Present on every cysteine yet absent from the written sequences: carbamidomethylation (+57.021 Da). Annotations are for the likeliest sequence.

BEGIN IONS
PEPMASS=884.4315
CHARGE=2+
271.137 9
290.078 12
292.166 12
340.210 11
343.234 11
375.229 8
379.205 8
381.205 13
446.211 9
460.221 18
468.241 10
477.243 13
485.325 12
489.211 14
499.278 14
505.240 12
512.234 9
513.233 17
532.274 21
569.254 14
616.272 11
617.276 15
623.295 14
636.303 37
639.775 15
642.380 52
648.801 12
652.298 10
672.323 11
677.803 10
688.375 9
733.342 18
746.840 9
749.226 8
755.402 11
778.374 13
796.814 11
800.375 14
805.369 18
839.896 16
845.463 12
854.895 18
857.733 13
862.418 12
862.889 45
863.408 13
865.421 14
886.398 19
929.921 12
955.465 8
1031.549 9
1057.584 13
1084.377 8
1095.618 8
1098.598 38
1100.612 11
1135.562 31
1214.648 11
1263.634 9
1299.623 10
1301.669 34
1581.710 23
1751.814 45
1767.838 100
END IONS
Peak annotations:
636.303: y4
1135.562: y9
1263.634: y10 +Q
271.137: b3 +GNV
505.240: b5 +YA
292.166: y2-H2O
616.272: b6-NH3
477.243: a5
Assignment: GNVYAQGTLVEYYYK
Est. probability: 0.90
Cleavages seen: 4 of 14
From protein: LRP2-binding protein (Lrp2bp, Q9D4C6)
Precursor neutral mass: 1766.848 Da
Residues the ladder does not order: G1-V3, Y4-A5, G7-E11, Y12-K15

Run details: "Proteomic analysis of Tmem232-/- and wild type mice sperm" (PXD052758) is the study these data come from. The sample was prepared from Mus musculus. Recorded for this sample: material: sperm from caudal epididymis; time: 8 weeks old; multiplexed genotypes: Tmem232 knockout and wild type. The enzyme used for digestion was trypsin. The data come from timsTOF Pro. These are deconvoluted peaks, so an ion of higher charge, the precursor included, can appear at its 1+ m/z.